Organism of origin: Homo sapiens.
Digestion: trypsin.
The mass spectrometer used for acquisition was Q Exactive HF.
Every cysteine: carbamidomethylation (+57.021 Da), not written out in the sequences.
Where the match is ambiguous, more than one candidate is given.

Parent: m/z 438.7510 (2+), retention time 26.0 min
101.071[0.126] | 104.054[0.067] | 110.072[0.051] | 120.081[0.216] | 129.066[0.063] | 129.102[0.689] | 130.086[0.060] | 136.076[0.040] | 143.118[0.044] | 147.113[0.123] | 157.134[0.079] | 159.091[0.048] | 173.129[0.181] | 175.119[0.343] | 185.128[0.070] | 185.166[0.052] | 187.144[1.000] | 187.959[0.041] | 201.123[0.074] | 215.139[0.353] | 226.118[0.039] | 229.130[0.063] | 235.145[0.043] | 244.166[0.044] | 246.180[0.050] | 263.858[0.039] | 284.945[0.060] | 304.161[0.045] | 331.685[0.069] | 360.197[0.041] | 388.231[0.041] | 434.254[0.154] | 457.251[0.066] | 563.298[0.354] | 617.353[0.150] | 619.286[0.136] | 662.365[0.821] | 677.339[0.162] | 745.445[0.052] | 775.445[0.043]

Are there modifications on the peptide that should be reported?
No, nothing to report.

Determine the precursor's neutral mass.
875.487 Da, the result of (m/z minus 1.00728) times 2.

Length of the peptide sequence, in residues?
A total of 7 residues.

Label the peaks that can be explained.
immonium M 104.054, y1+ 175.119, a2+ 187.144, b2+ 215.139, y5++ 331.685, y6++ 388.231, y3+ 434.254, y4+ 563.298, y5+ 662.365, y6+ 775.445

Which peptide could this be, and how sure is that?
TLVEMKR, 98%

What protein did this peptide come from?
KxDL motif-containing protein 1 (KXD1, Q9BQD3), residues 69 to 75.

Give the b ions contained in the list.
b2.

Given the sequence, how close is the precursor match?
Calc. m/z 438.7522, error -2.8 ppm.